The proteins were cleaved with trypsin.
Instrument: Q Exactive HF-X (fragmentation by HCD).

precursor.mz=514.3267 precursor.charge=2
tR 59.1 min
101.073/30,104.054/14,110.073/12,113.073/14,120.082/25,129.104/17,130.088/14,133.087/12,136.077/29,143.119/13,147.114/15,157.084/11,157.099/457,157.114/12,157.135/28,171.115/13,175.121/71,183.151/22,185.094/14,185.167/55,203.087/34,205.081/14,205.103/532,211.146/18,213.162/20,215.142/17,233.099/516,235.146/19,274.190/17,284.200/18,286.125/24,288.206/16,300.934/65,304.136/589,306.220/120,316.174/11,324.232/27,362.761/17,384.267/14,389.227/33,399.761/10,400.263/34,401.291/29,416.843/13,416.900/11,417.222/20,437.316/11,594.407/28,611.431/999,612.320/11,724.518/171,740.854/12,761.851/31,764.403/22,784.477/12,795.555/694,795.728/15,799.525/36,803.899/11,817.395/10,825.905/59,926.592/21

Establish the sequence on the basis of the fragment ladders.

The precursor has m/z 514.3267 and charge 2+, which gives a neutral mass of 1026.639 Da.

The y ions, taken from the C-terminus, build up from water plus a proton (19.018):
y1 175.121: +156.103 = R
y2 288.206: +113.085 = L/I
y3 401.291: +113.085 = L/I
y5 611.431: +210.140 = a gap (could be L/I + P, in either order)
y6 724.518: +113.087 = L/I
y7 795.555: +71.037 = A
y8 926.592: +131.037 = M
Remainder from the last y ion to MH+: 101.05 = T

Here is the b series, read from the N-terminus and starting from a proton (1.007):
b2 233.099: +232.092 = a gap (could be M + T, in either order)
b3 304.136: +71.037 = A
b4 417.222: +113.086 = L/I

From these steps alone: TMAL{210.140}LLR. I and L are not distinguished.

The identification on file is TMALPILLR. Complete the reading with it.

210.140 Da is PI, whose residues add up to 210.137.
The peptide's calculated mass is 1026.626 Da.

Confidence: confident, 99%
Fragment matches:
611.431 y5
795.555 y7
304.136 b3
205.103 a2
233.099 b2
724.518 y6
306.220 y5++
175.121 y1
203.087 int. MA
389.227 a4
401.291 y3
594.407 y5-NH3
324.232 int. LPI
286.125 b3-H2O
183.151 int. LP-CO
926.592 y8
417.222 b4
211.146 int. LP
362.761 y6++
288.206 y2
384.267 y3-NH3
104.054 imm(M)
437.316 int. LPIL
316.174 int. MAL